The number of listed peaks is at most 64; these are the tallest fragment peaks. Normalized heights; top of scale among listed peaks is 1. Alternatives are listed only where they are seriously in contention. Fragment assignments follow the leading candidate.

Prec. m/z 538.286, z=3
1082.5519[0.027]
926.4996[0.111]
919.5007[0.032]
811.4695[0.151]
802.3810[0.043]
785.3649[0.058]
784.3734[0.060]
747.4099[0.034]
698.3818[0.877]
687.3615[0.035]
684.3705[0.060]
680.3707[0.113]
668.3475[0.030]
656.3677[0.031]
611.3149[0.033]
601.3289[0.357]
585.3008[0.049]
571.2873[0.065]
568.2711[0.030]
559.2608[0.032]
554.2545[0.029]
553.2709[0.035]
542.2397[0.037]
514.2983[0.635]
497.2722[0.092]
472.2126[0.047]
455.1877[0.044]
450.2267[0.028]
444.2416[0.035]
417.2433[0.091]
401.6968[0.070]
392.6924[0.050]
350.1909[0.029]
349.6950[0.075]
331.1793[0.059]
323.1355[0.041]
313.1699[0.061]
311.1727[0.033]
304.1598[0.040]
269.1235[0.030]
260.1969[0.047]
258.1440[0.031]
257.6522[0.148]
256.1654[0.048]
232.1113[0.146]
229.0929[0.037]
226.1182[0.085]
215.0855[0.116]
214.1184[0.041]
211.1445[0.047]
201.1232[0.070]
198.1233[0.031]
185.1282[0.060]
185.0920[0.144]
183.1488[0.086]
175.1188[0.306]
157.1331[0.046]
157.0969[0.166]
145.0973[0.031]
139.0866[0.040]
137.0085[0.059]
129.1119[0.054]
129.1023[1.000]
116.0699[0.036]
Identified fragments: y1 +R 175.1188, y2 +E 304.1598, y3 +I 417.2433, y4 +P 514.2983, y4^2 257.6522, y5 +S 601.3289, y6 +P 698.3818, y6^2 349.6950, y7 +L 811.4695, y8 +D 926.4996, b2 +CK 232.1113, b3 +V 331.1793, b5 +NN 559.2608, b6 +K 687.3615, b7 +D 802.3810, b7^2 401.6968, y4-NH3 497.2722, y6-H2O 680.3707, b2-NH3 215.0855, b3-H2O 313.1699, b5-NH3 542.2397, b7-H2O 784.3734, b7-NH3 785.3649, b7-H2O^2 392.6924, internal PS-CO 157.0969, internal LP-CO 183.1488, internal PS 185.0920, internal LP 211.1445, internal VN 214.1184, internal NN 229.0929, internal NNKD 472.2126, imm(R) 129.1119
Proposed sequence: CKVNNKDLPSPIER - high, 99%
Modifications: none
Theoretical neutral mass: 1611.8403 Da
Matched intensity: 66%
Backbone bonds with an ion: 11 of 13
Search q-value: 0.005
Neutral mass: 1611.836 Da
Order taken from the database: C1-K2

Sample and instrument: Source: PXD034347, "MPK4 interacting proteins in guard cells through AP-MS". Sample organism: Arabidopsis thaliana. Sample details: treatment: bait: anti-FLAG immunoprecipitation; extract: anti-FLAG immunoprecipitate. The sample was digested using trypsin. The instrument was Q Exactive, and the fragmentation method was HCD.